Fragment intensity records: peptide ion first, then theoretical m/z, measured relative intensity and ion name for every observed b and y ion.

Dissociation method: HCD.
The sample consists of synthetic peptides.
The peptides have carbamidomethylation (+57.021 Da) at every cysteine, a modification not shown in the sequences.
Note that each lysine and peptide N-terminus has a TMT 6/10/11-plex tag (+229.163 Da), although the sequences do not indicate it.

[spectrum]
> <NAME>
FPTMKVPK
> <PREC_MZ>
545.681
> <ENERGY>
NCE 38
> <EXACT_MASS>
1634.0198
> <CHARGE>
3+
{237.168, 1} (y2 2+)
{376.276, 11} (y1)
{377.239, 71} (b1)
{465.331, 6} (y4 2+)
{473.328, 78} (y2)
{530.851, 9} (y5 2+)
{532.322, 25} (b5 2+)
{572.397, 11} (y3)
{575.339, 3} (b3)
{581.375, 8} (y6 2+)
{581.857, 21} (b6 2+)
{629.901, 100} (y7 2+)
{706.380, 3} (b4)
{929.655, 1} (y4)
{1063.637, 1} (b5)

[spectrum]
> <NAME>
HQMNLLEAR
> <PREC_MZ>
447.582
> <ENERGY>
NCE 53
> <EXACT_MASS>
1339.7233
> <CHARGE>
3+
{175.119, 57} (y1)
{184.118, 36} (b1 2+)
{246.156, 44} (y2)
{248.147, 16} (b2 2+)
{367.229, 100} (b1)
{375.199, 10} (y3)
{488.283, 5} (y4)
{495.288, 21} (b2)
{601.367, 1} (y5)
{626.328, 1} (b3)

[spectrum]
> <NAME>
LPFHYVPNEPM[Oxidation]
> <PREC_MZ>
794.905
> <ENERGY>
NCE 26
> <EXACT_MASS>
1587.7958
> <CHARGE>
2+
{166.053, 8} (y1)
{263.106, 100} (y2)
{343.254, 10} (b1)
{392.149, 3} (y3)
{444.252, 11} (b5 2+)
{493.787, 12} (b6 2+)
{587.375, 4} (b3)
{599.335, 4} (b8 2+)
{603.244, 61} (y5)
{663.856, 23} (b9 2+)
{702.313, 5} (y6)
{712.382, 3} (b10 2+)
{724.434, 12} (b4)
{887.498, 27} (b5)
{986.566, 71} (b6)
{1197.662, 4} (b8)
{1246.556, 1} (y10)
{1326.704, 18} (b9)

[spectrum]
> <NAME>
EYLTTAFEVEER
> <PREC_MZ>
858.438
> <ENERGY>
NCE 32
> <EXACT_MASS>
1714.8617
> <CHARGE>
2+
{175.119, 82} (y1)
{304.162, 100} (y2)
{359.213, 75} (b1)
{433.204, 10} (y3)
{522.276, 55} (b2)
{532.273, 39} (y4)
{635.360, 42} (b3)
{661.315, 7} (y5)
{736.408, 28} (b4)
{808.384, 15} (y6)
{837.456, 32} (b5)
{879.421, 17} (y7)
{908.493, 50} (b6)
{980.468, 23} (y8)
{1055.561, 24} (b7)
{1081.516, 44} (y9)
{1184.604, 46} (b8)
{1194.600, 28} (y10)
{1283.672, 17} (b9)
{1357.663, 45} (y11)
{1412.715, 23} (b10)
{1541.757, 16} (b11)

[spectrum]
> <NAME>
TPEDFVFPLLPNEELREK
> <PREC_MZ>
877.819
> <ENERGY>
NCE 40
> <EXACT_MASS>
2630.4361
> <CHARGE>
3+
{253.163, 1} (y2 2+)
{331.218, 66} (b1)
{376.276, 21} (y1)
{387.755, 9} (y4 2+)
{452.277, 4} (y5 2+)
{505.318, 16} (y2)
{516.798, 1} (y6 2+)
{557.313, 10} (b3)
{573.819, 1} (y7 2+)
{622.346, 24} (y8 2+)
{661.419, 4} (y3)
{672.340, 100} (b4)
{678.888, 11} (y9 2+)
{774.503, 16} (y4)
{783.956, 20} (y11 2+)
{819.409, 73} (b5)
{857.490, 9} (y12 2+)
{903.546, 8} (y5)
{907.025, 1} (y13 2+)
{918.477, 58} (b6)
{980.559, 2} (y14 2+)
{1032.589, 4} (y6)
{1065.545, 35} (b7)
{1146.632, 6} (y7)
{1151.120, 2} (y17 2+)
{1162.598, 2} (b8)
{1243.684, 83} (y8)
{1275.682, 4} (b9)
{1356.768, 15} (y9)
{1388.766, 2} (b10)
{1469.853, 9} (y10)
{1566.905, 46} (y11)
{1713.974, 13} (y12)
{1813.042, 3} (y13)

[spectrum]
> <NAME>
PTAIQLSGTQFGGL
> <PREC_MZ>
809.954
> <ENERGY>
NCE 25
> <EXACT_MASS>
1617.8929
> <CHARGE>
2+
{132.102, 6} (y1)
{189.123, 20} (y2)
{246.145, 17} (y3)
{393.213, 57} (y4)
{499.308, 18} (b3)
{521.272, 16} (y5)
{612.392, 51} (b4)
{622.320, 7} (y6)
{679.341, 10} (y7)
{740.450, 76} (b5)
{766.373, 17} (y8)
{853.534, 100} (b6)
{879.457, 7} (y9)
{940.567, 68} (b7)
{997.588, 26} (b8)
{1007.516, 10} (y10)
{1098.636, 43} (b9)
{1226.694, 51} (b10)

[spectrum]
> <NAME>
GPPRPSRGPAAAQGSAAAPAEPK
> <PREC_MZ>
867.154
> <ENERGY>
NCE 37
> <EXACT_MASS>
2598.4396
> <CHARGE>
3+
{287.192, 6} (b1)
{376.276, 6} (y1)
{473.328, 100} (y2)
{602.371, 6} (y3)
{637.398, 6} (b4)
{673.408, 6} (y4)
{770.461, 41} (y5)
{841.498, 6} (y6)
{879.982, 12} (b17 2+)
{915.500, 18} (b18 2+)
{1064.067, 41} (b21 2+)

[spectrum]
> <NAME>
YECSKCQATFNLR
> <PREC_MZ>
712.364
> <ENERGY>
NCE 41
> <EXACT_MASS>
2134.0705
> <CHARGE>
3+
{175.119, 100} (y1)
{288.203, 20} (y2)
{393.234, 31} (b1)
{402.246, 9} (y3)
{522.276, 29} (b2)
{549.314, 13} (y4)
{563.802, 45} (b5 2+)
{643.817, 15} (b6 2+)
{650.362, 12} (y5)
{682.307, 14} (b3)
{707.847, 29} (b7 2+)
{721.399, 19} (y6)
{727.393, 6} (y10 2+)
{743.365, 19} (b8 2+)
{769.339, 9} (b4)
{793.889, 18} (b9 2+)
{807.408, 9} (y11 2+)
{849.458, 9} (y7)
{871.929, 7} (y12 2+)
{924.445, 5} (b11 2+)
{980.987, 12} (b12 2+)
{1009.488, 14} (y8)

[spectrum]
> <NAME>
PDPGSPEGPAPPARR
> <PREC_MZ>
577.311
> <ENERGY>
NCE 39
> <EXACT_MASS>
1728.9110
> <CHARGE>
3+
{175.119, 47} (y1)
{250.159, 8} (y4 2+)
{298.685, 28} (y5 2+)
{331.220, 2} (y2)
{334.204, 3} (y6 2+)
{382.730, 6} (y7 2+)
{411.241, 27} (y8 2+)
{442.250, 100} (b2)
{499.310, 14} (y4)
{524.288, 10} (y10 2+)
{539.303, 3} (b3)
{567.804, 3} (y11 2+)
{644.841, 45} (y13 2+)
{667.400, 5} (y6)
{683.356, 44} (b5)
{764.453, 5} (y7)
{778.407, 3} (b14 2+)
{821.474, 8} (y8)
{909.452, 10} (b7)
{950.517, 2} (y9)
{966.473, 19} (b8)
{1047.569, 3} (y10)
{1134.563, 3} (b10)

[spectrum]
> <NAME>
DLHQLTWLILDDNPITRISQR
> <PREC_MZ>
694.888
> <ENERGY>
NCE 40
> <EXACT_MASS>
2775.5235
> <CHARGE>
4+
{175.119, 21} (y1)
{298.174, 18} (b3 2+)
{303.178, 2} (y2)
{345.197, 28} (b1)
{362.203, 100} (b4 2+)
{390.210, 7} (y3)
{418.745, 21} (b5 2+)
{458.281, 42} (b2)
{469.269, 15} (b6 2+)
{485.793, 11} (y8 2+)
{503.294, 8} (y4)
{542.815, 88} (y9 2+)
{562.309, 3} (b7 2+)
{595.340, 74} (b3)
{600.328, 41} (y10 2+)
{618.851, 1} (b8 2+)
{657.842, 12} (y11 2+)
{714.384, 30} (y12 2+)
{723.399, 17} (b4)
{760.442, 2} (y6)
{770.926, 37} (y13 2+)
{827.468, 31} (y14 2+)
{836.483, 8} (b5)
{920.507, 20} (y15 2+)
{937.530, 5} (b6)
{970.579, 3} (y8)
{971.031, 13} (y16 2+)
{1027.573, 5} (y17 2+)
{1084.622, 2} (y9)
{1199.649, 1} (y10)
{1314.676, 1} (y11)

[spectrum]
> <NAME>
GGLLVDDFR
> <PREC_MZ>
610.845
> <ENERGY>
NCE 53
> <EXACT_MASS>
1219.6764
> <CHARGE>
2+
{175.119, 68} (y1)
{287.192, 12} (b1)
{322.187, 100} (y2)
{344.213, 44} (b2)
{437.214, 5} (y3)
{457.297, 53} (b3)
{570.381, 18} (b4)
{669.450, 1} (b5)
{784.477, 2} (b6)

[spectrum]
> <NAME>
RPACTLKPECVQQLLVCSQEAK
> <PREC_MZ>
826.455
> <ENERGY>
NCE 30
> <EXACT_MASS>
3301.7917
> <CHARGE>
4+
{224.160, 2} (y2 2+)
{352.711, 2} (y4 2+)
{376.276, 34} (y1)
{386.271, 3} (b1)
{447.313, 48} (y2)
{476.242, 8} (y6 2+)
{576.355, 38} (y3)
{582.318, 2} (y8 2+)
{590.997, 7} (b11 3+)
{633.683, 23} (b12 3+)
{643.394, 10} (b7 2+)
{676.369, 100} (b13 3+)
{704.414, 23} (y4)
{714.064, 79} (b14 3+)
{714.392, 76} (b4)
{751.759, 59} (b15 3+)
{756.442, 7} (b9 2+)
{784.781, 19} (b16 3+)
{791.446, 49} (y5)
{792.432, 10} (y16 3+)
{836.457, 4} (b10 2+)
{838.125, 7} (b17 3+)
{885.992, 7} (b11 2+)
{909.822, 6} (b19 3+)
{950.021, 27} (b12 2+)
{951.477, 59} (y6)
{952.836, 5} (b20 3+)
{1014.050, 49} (b13 2+)
{1050.545, 35} (y7)
{1070.592, 42} (b14 2+)
{1127.134, 34} (b15 2+)
{1163.629, 12} (y8)
{1176.668, 19} (b16 2+)
{1276.713, 3} (y9)
{1285.781, 3} (b7)